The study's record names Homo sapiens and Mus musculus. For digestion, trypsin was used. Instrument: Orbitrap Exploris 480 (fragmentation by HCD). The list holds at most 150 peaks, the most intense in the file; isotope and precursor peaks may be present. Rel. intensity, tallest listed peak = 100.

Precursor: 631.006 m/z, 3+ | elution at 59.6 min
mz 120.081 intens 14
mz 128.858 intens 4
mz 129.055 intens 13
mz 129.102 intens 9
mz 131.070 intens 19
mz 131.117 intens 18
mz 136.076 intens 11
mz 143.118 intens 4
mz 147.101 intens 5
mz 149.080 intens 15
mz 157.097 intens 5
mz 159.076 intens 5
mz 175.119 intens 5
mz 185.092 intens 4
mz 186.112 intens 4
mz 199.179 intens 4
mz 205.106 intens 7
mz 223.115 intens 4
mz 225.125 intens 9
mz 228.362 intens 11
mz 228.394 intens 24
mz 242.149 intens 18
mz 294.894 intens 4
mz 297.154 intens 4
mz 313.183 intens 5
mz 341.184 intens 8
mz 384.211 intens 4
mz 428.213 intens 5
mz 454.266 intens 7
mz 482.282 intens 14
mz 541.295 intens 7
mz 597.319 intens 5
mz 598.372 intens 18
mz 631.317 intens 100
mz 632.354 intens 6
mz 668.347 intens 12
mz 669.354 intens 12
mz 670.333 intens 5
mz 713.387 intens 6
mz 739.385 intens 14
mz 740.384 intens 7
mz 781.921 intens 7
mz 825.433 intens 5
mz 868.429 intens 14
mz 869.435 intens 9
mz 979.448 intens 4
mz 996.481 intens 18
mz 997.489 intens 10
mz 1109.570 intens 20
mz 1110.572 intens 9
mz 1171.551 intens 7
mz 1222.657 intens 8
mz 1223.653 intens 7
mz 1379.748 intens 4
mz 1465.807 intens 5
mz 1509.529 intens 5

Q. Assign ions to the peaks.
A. y10 at 1109.570 | b2 at 242.149 | y9 at 996.481 | y7 at 739.385 | y8 at 868.429 | y4 at 482.282 | b7 at 669.354 | y6 at 668.347 | y9 isotope at 997.489 | y10 isotope at 1110.572 | y8 isotope at 869.435 | b2-NH3 at 225.125 | y11 at 1222.657 | internal PSGV at 341.184 | y7 isotope at 740.384 | y11 isotope at 1223.653 | y15²⁺ at 781.921 | internal PSGVI at 454.266 | y1 at 175.119 | y16²⁺ at 825.433 | y5 at 597.319 | y9-NH3 at 979.448

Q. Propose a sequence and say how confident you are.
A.
  IQSPSGVILQEAADVHAR	firm, 99%

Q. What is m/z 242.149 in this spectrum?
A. Peak at m/z 242.149, assigned b2: the first 2 residues (IQ), charge 1+.